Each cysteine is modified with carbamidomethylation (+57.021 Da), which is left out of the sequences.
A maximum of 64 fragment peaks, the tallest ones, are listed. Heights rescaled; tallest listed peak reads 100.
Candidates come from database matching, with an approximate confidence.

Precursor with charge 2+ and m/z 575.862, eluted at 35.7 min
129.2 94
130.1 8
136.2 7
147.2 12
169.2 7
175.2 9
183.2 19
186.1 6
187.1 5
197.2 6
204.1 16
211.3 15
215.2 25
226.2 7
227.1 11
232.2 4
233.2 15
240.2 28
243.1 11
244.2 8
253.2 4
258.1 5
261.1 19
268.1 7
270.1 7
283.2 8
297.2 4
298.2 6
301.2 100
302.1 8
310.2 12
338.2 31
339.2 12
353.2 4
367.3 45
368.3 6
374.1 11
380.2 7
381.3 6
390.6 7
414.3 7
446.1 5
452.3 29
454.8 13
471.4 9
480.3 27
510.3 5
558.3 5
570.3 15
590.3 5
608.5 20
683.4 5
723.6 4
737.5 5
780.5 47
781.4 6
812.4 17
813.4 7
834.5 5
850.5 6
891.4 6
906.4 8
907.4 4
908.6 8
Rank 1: LEKPIVGIPGK (99%)
Mods: none
Elemental formula: C54H95N13O14
Calculated monoisotopic mass: 1149.7121 Da
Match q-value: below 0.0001
From protein: Copine-8 (CPNE8, Q86YQ8)
Taxon: Homo sapiens
Measured neutral mass: 1149.709 Da
Order not shown by the fragments: L1-E2
Assignments:
129.2 94 y(1)-H2O
130.1 8 unassigned
136.2 7 unassigned
147.2 12 y(1)
169.2 7 unassigned
175.2 9 unassigned
183.2 19 unassigned
186.1 6 y(2)-H2O
187.1 5 unassigned
197.2 6 unassigned
204.1 16 y(2)
211.3 15 unassigned
215.2 25 a(2)
226.2 7 unassigned
227.1 11 unassigned
232.2 4 unassigned
233.2 15 unassigned
240.2 28 unassigned
243.1 11 b(2)
244.2 8 unassigned
253.2 4 unassigned
258.1 5 unassigned
261.1 19 unassigned
268.1 7 unassigned
270.1 7 unassigned
283.2 8 y(3)-H2O
297.2 4 unassigned
298.2 6 unassigned
301.2 100 y(3)
302.1 8 unassigned
310.2 12 unassigned
338.2 31 unassigned
339.2 12 unassigned
353.2 4 b(3)-H2O
367.3 45 unassigned
368.3 6 unassigned
374.1 11 unassigned
380.2 7 unassigned
381.3 6 unassigned
390.6 7 unassigned
414.3 7 y(4)
446.1 5 unassigned
452.3 29 unassigned
454.8 13 y(9) 2+
471.4 9 y(5)
480.3 27 unassigned
510.3 5 unassigned
558.3 5 unassigned
570.3 15 y(6)
590.3 5 unassigned
608.5 20 unassigned
683.4 5 y(7)
723.6 4 unassigned
737.5 5 b(7)
780.5 47 y(8)
781.4 6 y(8) 13C
812.4 17 unassigned
813.4 7 unassigned
834.5 5 unassigned
850.5 6 b(8)
891.4 6 unassigned
906.4 8 unassigned
907.4 4 unassigned
908.6 8 y(9)

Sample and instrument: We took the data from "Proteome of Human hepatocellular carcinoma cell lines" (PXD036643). In terms of species, the sample is from Homo sapiens. The sample: run type: fraction series; strain: HCCLM3; material: cultured cells; health: hepatocellular carcinoma; medium: DMEM with 10% fetal bovine serum; extract: whole-cell lysate tryptic peptides, high-pH reversed-phase fractionated; fraction: 4. Cleaved with trypsin. Setup: Q Exactive HF, HCD. Fragments were measured at unit resolution, so match them within 0.5 m/z.